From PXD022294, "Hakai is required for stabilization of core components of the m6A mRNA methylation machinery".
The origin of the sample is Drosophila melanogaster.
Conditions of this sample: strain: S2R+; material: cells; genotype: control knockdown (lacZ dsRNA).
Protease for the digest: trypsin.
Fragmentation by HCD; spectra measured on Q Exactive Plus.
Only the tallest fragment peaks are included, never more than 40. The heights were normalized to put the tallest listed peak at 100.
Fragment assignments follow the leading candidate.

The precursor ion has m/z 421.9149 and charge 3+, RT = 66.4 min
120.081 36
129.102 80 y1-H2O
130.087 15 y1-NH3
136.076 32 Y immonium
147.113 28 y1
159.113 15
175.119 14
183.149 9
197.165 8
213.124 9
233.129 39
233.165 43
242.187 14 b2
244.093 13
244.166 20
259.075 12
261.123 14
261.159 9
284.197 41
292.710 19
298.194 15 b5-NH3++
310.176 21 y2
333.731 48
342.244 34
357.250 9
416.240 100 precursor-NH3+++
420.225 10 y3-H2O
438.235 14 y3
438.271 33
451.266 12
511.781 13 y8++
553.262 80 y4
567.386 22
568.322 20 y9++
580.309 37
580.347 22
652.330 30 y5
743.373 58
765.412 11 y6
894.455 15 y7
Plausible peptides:
#1 KLKELVDQYK (0.99)
Mods: none; Precursor mass error: -0.4 ppm; Explained intensity: 46%; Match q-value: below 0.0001